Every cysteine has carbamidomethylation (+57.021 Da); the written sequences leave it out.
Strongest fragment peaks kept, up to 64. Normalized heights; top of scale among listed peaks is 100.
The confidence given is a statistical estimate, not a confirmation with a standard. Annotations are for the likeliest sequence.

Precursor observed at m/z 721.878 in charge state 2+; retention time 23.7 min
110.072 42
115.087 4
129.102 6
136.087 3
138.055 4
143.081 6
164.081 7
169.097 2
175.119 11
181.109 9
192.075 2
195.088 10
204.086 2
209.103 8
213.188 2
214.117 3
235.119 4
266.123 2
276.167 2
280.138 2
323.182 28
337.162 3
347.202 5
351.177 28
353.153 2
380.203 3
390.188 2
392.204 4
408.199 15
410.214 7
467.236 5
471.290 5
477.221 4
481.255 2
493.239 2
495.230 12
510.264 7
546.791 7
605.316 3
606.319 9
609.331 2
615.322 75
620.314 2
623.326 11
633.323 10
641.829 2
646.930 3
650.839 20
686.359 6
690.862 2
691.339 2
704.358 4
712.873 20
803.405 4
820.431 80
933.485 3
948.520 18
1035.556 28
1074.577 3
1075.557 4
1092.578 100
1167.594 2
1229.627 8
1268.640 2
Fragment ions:
* 110.072 = imm. H
* 115.087 = a2
* 143.081 = b2
* 175.119 = y1
* 181.109 = int(AH-CO)
* 195.088 = int(HG)
* 209.103 = int(AH)
* 214.117 = b3
* 266.123 = int(AHG)
* 276.167 = y2
* 280.138 = int(AAH)
* 323.182 = a4
* 337.162 = int(AAHG)
* 347.202 = y3
* 351.177 = b4
* 353.153 = int(AHGS)
* 380.203 = a5
* 390.188 = b5-H2O
* 408.199 = b5
* 410.214 = int(HGSK)
* 467.236 = a6
* 477.221 = b6-H2O
* 493.239 = y4-NH3
* 495.230 = b6
* 510.264 = y4
* 546.791 = y10^2
* 605.316 = b7-H2O
* 606.319 = y11-H2O^2
* 609.331 = y5
* 615.322 = y11^2
* 623.326 = b7
* 641.829 = y12-H2O^2
* 650.839 = y12^2
* 686.359 = y13^2
* 712.873 = precursor-H2O^2
* 803.405 = y7-NH3
* 820.431 = y7
* 933.485 = b10
* 948.520 = y8
* 1035.556 = y9
* 1074.577 = y10-H2O
* 1075.557 = y10-NH3
* 1092.578 = y10
* 1167.594 = b12
* 1229.627 = y11
* 1268.640 = b13
Peptide: AAAHGSKPNVYATR
Confidence in the match: high, 99%
Formula: C62H99N21O19 | Intensity explained: 91% | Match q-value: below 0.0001 | Source protein: Protein-glutamine gamma-glutamyltransferase K (Tgm1, Q9JLF6) | Residues whose order the peaks leave open: P8-N9

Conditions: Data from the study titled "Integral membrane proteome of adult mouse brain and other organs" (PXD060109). This one is from Mus musculus. Recorded for this sample: genotype: wild type; material: kidney; extract: integral membrane fraction (carbonate-extracted); time: adult. Protease: trypsin.